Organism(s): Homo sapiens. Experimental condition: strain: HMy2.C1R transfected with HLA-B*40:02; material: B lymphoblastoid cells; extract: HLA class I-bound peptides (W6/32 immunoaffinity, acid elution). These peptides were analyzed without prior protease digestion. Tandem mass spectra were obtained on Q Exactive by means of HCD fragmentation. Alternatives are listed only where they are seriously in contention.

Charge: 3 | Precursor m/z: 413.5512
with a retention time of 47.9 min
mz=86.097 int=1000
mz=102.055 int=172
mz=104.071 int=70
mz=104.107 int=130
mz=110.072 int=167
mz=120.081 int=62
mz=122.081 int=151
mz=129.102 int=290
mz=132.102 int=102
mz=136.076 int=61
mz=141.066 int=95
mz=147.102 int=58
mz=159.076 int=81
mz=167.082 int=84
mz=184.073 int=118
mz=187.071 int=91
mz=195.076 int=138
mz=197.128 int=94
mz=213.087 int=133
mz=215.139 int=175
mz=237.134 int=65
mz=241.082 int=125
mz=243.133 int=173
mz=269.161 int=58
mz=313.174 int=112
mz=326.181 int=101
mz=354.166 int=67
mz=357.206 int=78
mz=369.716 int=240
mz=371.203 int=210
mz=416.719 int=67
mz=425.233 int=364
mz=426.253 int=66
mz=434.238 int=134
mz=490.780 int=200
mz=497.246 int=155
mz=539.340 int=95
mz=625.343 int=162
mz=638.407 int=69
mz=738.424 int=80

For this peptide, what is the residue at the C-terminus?
Leucine or isoleucine (L/I)

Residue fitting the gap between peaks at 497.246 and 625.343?
The gap comes to 128.097. The residue that fits is lysine (K), residue mass 128.095.

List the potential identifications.
EELEIKNNHL
Estimated confidence: 99%

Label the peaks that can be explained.
mz,ion
86.097,imm. L/I
102.055,a1
110.072,imm. H
132.102,y1
215.139,int EL-CO
241.082,b2-H2O
243.133,int EL
269.161,y2
313.174,y5++
354.166,b3-H2O
369.716,y6++
425.233,y7-H2O++
434.238,y7++
490.780,y8++
497.246,y4
625.343,y5
738.424,y6

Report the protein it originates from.
RalA-binding protein 1 (RALBP1, Q15311), residues 564 to 573.

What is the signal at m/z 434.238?
mz=434.238; ion=y7++; description=the last 7 residues (EIKNNHL), charge 2+

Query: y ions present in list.
y1, y2, y4, y5, y6, y7 and y8.